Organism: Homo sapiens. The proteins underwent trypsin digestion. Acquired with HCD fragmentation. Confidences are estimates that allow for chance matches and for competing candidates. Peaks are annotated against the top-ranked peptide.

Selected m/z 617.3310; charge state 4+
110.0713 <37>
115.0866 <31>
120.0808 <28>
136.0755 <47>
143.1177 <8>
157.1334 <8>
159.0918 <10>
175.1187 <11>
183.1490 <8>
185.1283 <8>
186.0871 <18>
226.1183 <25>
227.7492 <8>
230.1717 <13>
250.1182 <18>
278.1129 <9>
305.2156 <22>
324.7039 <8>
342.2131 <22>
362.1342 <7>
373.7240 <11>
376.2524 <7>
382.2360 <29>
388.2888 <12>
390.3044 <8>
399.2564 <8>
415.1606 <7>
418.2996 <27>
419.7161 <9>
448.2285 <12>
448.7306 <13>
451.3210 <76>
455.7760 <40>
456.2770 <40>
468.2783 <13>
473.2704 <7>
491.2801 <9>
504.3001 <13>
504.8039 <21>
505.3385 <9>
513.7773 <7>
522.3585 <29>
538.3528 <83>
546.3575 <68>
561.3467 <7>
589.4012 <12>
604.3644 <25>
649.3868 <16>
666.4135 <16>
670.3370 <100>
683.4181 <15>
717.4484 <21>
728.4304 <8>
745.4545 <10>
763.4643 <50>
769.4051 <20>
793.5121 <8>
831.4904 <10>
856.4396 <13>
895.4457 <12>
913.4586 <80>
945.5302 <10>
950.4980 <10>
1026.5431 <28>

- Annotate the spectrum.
  451.3210: y(1) +K(+304.21); 538.3528: y(2) +S; 666.4135: y(3) +Q; 763.4643: y(4) +P; 382.2360: y(4)^2; 468.2783: b(1) +(+304.21)-Y; 670.3370: b(3) +SD; 769.4051: b(4) +V; 856.4396: b(5) +S; 913.4586: b(6) +G; 1026.5431: b(7) +L; 649.3868: y(3)-NH3; 324.7039: y(3)-H2O^2; 745.4545: y(4)-H2O; 373.7240: y(4)-NH3^2; 895.4457: b(6)-H2O; 157.1334: internal LA-CO; 185.1283: internal LA; 186.0871: internal AN; 226.1183: internal PQ; 250.1182: internal NY-CO; 278.1129: internal NY; 136.0755: Y immonium; 305.2156: tag ion

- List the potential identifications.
  (+304.21)-YSDVSGLLANYTDPQSK(+304.21)
Match confidence: 99%